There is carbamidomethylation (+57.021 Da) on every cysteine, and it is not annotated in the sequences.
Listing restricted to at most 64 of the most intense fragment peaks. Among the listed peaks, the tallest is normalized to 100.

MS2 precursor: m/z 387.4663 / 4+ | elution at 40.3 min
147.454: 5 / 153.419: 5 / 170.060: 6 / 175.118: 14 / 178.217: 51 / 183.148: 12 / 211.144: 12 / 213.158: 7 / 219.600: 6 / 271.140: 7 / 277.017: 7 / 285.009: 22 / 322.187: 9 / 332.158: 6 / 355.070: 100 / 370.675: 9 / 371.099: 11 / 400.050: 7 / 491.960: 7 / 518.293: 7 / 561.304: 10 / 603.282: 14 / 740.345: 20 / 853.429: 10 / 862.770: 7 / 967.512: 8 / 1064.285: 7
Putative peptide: AK[GG]AVPLIHQEGNR
Assignment confidence: 0.90
Modified residues: a diglycine remnant of ubiquitin on K2 | Calculated mass: 1545.8376 Da | Mass error: -1.0 ppm | Bonds covered: 4 of 12 | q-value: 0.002 | Protein match: AH receptor-interacting protein (AIP, O00170) | Taxon: Homo sapiens | Order not shown by the fragments: A1-L6, Q9-N12
Fragment assignments:
* 175.12 = y1
* 603.28 = y5
* 740.35 = y6
* 370.68 = y6++
* 853.43 = y7

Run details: Organism of origin: Homo sapiens. Experimental condition: strain: HEK293T; material: cells; genotype: mysterin RING finger and ATPase mutant (H4014N/K2426A/K2775A) overexpression; extract: K-ε-GG ubiquitin remnant peptide enrichment. Digest: trypsin. Acquisition details: instrument Orbitrap Fusion Lumos, fragmentation HCD.